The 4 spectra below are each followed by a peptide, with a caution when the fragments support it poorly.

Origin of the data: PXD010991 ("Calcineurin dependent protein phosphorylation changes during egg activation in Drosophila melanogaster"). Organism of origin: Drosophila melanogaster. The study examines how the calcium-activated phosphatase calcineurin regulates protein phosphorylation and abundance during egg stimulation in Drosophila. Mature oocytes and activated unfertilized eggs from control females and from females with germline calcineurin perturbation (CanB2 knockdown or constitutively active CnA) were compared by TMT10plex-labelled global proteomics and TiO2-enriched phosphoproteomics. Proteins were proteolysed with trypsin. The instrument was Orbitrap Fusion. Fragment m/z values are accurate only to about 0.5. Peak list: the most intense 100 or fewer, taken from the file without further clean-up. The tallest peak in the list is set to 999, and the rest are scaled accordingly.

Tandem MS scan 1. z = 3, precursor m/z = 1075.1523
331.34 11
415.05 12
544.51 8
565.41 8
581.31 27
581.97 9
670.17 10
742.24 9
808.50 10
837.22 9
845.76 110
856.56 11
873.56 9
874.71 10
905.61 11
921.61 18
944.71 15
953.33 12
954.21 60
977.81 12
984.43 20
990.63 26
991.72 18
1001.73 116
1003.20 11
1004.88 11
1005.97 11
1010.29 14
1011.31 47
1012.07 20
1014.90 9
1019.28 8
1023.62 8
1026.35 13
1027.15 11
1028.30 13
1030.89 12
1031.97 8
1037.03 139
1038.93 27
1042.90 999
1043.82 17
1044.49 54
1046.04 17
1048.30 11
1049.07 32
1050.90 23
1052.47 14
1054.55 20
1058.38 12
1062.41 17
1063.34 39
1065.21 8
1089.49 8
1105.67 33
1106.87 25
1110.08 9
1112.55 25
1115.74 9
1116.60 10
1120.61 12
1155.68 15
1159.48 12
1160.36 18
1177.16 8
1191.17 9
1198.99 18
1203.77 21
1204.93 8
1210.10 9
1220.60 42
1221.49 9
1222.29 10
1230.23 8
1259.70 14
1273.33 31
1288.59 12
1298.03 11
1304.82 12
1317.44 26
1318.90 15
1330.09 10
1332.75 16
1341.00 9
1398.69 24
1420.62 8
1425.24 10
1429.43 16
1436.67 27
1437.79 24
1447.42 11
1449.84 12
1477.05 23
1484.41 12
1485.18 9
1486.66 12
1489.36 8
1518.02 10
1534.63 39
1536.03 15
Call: [+229.1629]-TYANELS[+79.9663]DDTDSK[+229.1629]EDQYESTFAR, 0.95
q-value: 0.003
Ions assigned:
y5 581.31
y8 1001.73
y12(2+) 845.76
y15(2+) 1011.31
b8 1203.77
b11 1534.63
b7-H3PO4 990.63
b8-H3PO4 1105.67
b9-H3PO4 1220.60
b11-H3PO4 1436.67
b15-H3PO4(2+) 1063.34
prec-H3PO4(3+) 1042.90
b7-H3PO4 isotope 991.72
b8-H3PO4 isotope 1106.87
b8 isotope 1204.93
b9-H3PO4 isotope 1221.49
b11-H3PO4 isotope 1437.79

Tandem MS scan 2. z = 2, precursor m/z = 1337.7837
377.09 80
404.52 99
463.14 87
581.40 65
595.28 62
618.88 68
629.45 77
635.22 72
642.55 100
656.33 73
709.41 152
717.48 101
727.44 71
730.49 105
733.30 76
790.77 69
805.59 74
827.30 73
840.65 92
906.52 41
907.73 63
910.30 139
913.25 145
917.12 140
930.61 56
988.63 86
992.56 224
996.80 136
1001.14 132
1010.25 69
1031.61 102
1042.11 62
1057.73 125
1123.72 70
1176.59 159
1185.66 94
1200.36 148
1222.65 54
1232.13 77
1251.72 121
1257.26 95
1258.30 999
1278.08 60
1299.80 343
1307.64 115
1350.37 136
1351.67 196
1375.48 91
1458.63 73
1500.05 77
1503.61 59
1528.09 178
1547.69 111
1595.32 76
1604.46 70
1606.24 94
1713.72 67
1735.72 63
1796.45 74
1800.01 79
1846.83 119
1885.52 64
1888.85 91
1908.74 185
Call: no confident match

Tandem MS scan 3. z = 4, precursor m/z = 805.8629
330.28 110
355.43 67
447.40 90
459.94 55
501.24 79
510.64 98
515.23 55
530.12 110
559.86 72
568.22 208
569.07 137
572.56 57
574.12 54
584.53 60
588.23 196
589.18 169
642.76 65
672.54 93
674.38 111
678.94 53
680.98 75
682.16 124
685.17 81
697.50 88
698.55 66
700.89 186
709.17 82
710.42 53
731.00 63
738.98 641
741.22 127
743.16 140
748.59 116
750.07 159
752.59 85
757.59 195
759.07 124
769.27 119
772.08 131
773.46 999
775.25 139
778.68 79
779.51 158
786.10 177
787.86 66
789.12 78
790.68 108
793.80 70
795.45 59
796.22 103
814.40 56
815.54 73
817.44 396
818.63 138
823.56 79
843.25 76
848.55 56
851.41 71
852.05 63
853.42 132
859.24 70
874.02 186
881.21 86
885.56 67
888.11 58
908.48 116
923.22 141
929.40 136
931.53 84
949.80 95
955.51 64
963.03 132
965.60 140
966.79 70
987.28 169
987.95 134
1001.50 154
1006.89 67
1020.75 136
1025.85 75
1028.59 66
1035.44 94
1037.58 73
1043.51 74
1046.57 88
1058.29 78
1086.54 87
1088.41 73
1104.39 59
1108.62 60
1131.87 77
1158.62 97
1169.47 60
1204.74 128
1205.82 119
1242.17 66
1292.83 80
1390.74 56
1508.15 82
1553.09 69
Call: [+229.1629]-ENDNDTPRNDDDDDRPSPPEEPAAGPR, 0.90
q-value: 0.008
Ions assigned:
y6 568.22
y7 697.50
y9 923.22
y12 1204.74
y13(2+) 680.98
y16(2+) 853.42
b3 588.23
b5 817.44
b10(2+) 700.89
b4-NH3 685.17
y15(2+) or y22-H2O(3+) 796.22
b5 isotope 818.63
y12 isotope 1205.82

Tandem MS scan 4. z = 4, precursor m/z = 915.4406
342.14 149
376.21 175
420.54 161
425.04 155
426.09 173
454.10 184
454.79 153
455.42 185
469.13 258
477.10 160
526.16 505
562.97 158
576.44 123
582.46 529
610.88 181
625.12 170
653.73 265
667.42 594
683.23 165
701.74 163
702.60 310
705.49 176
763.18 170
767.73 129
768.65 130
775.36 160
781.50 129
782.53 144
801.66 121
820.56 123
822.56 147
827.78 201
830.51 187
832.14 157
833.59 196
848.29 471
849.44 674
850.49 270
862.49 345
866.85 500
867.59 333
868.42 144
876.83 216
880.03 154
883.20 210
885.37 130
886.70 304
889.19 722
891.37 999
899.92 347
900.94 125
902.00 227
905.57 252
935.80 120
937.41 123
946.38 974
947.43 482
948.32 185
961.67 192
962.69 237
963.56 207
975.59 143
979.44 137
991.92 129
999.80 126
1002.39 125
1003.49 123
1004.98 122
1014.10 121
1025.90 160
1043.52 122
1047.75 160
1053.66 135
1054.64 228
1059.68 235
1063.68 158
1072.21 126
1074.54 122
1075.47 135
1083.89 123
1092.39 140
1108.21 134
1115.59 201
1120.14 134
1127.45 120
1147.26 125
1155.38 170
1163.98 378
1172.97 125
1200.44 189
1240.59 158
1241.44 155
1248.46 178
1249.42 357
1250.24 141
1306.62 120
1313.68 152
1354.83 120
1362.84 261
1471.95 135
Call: [+229.1629]-RLS[+79.9663]DGVLLGLSNSNGGGGNSGGAHLLPGS[+79.9663]AESYR, 0.55 or [+229.1629]-RLS[+79.9663]DGVLLGLSNSNGGGGNSGGAHLLPGSAES[+79.9663]YR, 0.15 or [+229.1629]-RLS[+79.9663]DGVLLGLSNSNGGGGNS[+79.9663]GGAHLLPGSAESYR, 0.15
Ions assigned (best match):
y7 849.44
y8 946.38
y9 1059.68
y20(2+) 962.69
y23(2+) 1120.14
y24(2+) 1163.98
b4 781.50
b7(2+) 526.16
b8(2+) 582.46
b10(2+) 667.42
b25(3+) 867.59
y6-NH3 775.36
y9-H3PO4 961.67
b5-H2O 820.56
b7-H3PO4(2+) 477.10
b15-H3PO4(2+) 848.29
b16-H3PO4(2+) or y17(2+) 876.83
prec-H3PO4(4+) 891.37
y7 isotope 850.49
y8 isotope 947.43